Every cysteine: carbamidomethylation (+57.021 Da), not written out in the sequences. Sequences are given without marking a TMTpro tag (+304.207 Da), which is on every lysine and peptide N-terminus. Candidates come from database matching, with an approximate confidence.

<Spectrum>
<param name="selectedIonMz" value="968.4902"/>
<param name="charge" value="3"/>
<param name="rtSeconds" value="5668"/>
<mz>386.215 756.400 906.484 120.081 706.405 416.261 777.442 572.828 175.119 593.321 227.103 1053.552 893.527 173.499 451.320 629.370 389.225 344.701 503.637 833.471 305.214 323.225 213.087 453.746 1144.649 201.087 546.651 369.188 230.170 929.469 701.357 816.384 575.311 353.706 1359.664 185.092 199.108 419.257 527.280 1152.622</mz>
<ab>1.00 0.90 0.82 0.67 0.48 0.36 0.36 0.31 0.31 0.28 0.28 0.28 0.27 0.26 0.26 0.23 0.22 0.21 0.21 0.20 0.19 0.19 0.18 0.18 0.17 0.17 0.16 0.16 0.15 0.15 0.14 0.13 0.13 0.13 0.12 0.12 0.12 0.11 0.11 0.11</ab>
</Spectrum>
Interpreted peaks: 120.08 -> Imm-F | 175.12 -> y1 | 201.09 -> internal AE | 305.21 -> intact tag | 416.26 -> y3 | 419.26 -> b1 | 575.31 -> b3-H2O | 593.32 -> b3 | 706.41 -> b4 | 756.40 -> y6 | 777.44 -> b5 | 906.48 -> b6 | 1053.55 -> b7 | 1152.62 -> b8 | 1359.66 -> y12-CH4SO
Rank 1: NSSLAEFVQSLSQTM[Oxidation]GFPQDQIR, good, 90%
Modifications: oxidation on M15 | Calculated monoisotopic mass: 2902.4456 Da | Error: +1.1 ppm | Intensity explained: 49% | Backbone bonds with an ion: 10 of 22 | Source protein: Ubiquitin carboxyl-terminal hydrolase 7 (Usp7, Q4VSI4) | Residues: 600-622 | Protein's organism: Rattus norvegicus | Order taken from the database: Q9-F17, P18-D20, Q21-I22

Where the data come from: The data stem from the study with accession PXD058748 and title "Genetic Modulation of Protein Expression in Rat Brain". Organism of origin: Rattus norvegicus. Cleaved with trypsin. Which instrument and fragmentation? Orbitrap Fusion and HCD.